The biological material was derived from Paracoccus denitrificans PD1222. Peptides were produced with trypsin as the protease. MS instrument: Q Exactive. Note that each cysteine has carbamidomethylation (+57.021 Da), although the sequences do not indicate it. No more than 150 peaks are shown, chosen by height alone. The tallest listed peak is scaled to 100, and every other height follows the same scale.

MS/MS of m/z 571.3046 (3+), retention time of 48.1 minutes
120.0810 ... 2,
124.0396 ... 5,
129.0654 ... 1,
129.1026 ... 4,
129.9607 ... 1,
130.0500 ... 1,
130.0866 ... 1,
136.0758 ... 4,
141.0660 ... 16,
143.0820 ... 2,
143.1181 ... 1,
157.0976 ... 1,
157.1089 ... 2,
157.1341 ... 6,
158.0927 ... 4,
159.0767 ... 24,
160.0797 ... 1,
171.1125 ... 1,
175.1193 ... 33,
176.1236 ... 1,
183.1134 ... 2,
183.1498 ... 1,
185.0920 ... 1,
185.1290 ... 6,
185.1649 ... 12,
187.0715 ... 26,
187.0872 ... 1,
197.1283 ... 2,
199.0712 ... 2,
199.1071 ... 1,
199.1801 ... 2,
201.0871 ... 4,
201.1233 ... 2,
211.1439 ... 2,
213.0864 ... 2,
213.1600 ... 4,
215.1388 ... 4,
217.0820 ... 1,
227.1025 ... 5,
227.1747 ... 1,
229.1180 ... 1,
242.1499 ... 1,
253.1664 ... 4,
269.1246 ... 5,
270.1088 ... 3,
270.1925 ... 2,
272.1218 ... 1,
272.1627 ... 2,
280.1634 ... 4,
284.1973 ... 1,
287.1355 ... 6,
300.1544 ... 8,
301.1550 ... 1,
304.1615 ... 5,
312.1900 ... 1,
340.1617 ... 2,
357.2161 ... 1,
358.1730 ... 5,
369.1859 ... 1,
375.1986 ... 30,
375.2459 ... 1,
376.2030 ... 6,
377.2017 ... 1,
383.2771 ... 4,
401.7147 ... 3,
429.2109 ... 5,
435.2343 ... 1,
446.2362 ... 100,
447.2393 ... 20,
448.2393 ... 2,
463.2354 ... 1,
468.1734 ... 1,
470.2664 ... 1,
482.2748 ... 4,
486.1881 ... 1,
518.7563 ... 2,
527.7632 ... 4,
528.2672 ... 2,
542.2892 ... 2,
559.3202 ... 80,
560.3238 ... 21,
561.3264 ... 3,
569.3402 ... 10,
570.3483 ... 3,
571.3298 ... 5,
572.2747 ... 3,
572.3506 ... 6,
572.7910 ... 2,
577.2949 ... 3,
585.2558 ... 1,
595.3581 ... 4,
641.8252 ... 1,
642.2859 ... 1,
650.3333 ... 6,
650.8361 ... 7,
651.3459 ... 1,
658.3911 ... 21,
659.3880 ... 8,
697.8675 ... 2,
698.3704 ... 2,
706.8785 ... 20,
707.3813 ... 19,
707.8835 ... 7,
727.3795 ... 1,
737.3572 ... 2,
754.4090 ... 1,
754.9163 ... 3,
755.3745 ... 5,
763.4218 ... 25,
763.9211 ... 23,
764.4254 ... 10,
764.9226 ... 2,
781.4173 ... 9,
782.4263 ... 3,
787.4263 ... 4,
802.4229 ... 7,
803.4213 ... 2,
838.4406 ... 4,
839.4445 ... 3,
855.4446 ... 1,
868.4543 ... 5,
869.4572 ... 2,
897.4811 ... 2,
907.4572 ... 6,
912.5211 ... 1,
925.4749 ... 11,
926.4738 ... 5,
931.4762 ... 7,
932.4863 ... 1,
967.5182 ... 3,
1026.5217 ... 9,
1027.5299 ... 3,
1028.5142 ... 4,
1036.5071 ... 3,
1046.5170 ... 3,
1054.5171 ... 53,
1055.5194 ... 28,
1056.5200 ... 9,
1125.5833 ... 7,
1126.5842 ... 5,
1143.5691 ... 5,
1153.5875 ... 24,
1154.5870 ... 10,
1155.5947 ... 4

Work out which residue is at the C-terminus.
R (arginine).

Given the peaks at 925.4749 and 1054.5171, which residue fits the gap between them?
Gap: 129.0422 | Match: glutamate (E) | Residue mass: 129.0426

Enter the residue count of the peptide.
Number of residues: 16.

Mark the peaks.
143.0820 -> int(AA), 157.1089 -> y1-H2O+, 157.1341 -> int(IA-CO), 158.0927 -> y1-NH3+, 159.0767 -> a2+, 160.0797 -> a2+ isotope, 175.1193 -> y1+, 176.1236 -> y1+ isotope, 185.0920 -> int(PD-CO), 185.1290 -> int(IA), 185.1649 -> int(VI-CO), 187.0715 -> b2+, 199.0712 -> int(SE-H2O), 199.1801 -> int(IL-CO), 201.0871 -> int(AE), 201.1233 -> int(EV-CO), 213.0864 -> int(PD), 213.1600 -> int(VI), 217.0820 -> int(SE), 227.1747 -> int(IL), 229.1180 -> int(EV), 270.1088 -> int(PDG), 270.1925 -> int(LR), 272.1218 -> int(AAE), 272.1627 -> a3+, 280.1634 -> y5++, 284.1973 -> int(VIA), 287.1355 -> y2-NH3+, 300.1544 -> b3+, 301.1550 -> b3+ isotope, 304.1615 -> y2+, 358.1730 -> y3-NH3+, 369.1859 -> int(RPD), 375.1986 -> y3+, 376.2030 -> y3+ isotope, 383.2771 -> int(ILR), 429.2109 -> y4-NH3+, 446.2362 -> y4+, 447.2393 -> y4+ isotope, 448.2393 -> y4+ 2nd isotope, 463.2354 -> b9++, 482.2748 -> int(LRPD), 518.7563 -> b10-H2O++, 527.7632 -> b10++, 528.2672 -> b10++ isotope, 542.2892 -> y5-NH3+, 559.3202 -> y5+, 560.3238 -> y5+ isotope, 561.3264 -> y5+ 2nd isotope, 569.3402 -> b5+, 570.3483 -> b5+ isotope, 577.2949 -> b11++, 585.2558 -> int(PDGSEV), 641.8252 -> y12-NH3++, 650.3333 -> y12++, 650.8361 -> y12++ isotope, 658.3911 -> y6+, 697.8675 -> y13-H2O++, 698.3704 -> y13-NH3++, 706.8785 -> y13++, 707.3813 -> y13++ isotope, 707.8835 -> y13++ 2nd isotope, 754.4090 -> y14-H2O++, 754.9163 -> y14-NH3++, 763.4218 -> y14++, 763.9211 -> y14++ isotope, 764.4254 -> y14++ 2nd isotope, 764.9226 -> y14++ 3rd isotope, 781.4173 -> b7+, 782.4263 -> b7+ isotope, 787.4263 -> y7+, 838.4406 -> b8+, 839.4445 -> b8+ isotope, 897.4811 -> a9+, 907.4572 -> b9-H2O+, 925.4749 -> b9+, 926.4738 -> b9+ isotope, 931.4762 -> y9+, 932.4863 -> y9+ isotope, 1026.5217 -> a10+, 1027.5299 -> a10+ isotope, 1036.5071 -> b10-H2O+, 1046.5170 -> y10+, 1054.5171 -> b10+, 1055.5194 -> b10+ isotope, 1056.5200 -> b10+ 2nd isotope, 1125.5833 -> a11+, 1126.5842 -> a11+ isotope, 1143.5691 -> y11+, 1153.5875 -> b11+, 1154.5870 -> b11+ isotope, 1155.5947 -> b11+ 2nd isotope

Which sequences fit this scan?
GEILRPDGSEVIAAER
Posterior probability: 99%